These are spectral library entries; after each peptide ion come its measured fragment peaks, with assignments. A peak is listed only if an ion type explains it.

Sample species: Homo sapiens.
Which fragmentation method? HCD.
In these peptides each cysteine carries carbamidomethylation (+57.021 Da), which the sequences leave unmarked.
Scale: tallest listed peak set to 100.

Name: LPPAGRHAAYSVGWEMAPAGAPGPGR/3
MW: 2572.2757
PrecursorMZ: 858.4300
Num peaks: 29
110.071 17 immonium H
159.090 3 immonium W
175.118 3 y1
181.108 13 HA-CO internal
209.102 45 HA internal
226.117 2 PAG internal
280.139 16 HAA internal
297.155 2 APAG internal
329.188 2 y3
386.211 2 y4
390.208 9 y9²⁺
443.201 19 HAAY internal
466.243 5 y5-NH3
483.266 41 y5
554.305 5 y6
682.357 3 y8
779.411 77 y9
850.442 19 y10
981.487 19 y11
982.470 27 y20-H2O²⁺
991.468 100 y20²⁺
1110.531 20 y12
1296.601 12 y13
1353.629 36 y14
1452.708 10 y15
1453.701 10 y15 isotope
1539.726 16 y16
1702.817 13 y17
1773.823 18 y18
Reliability: 99%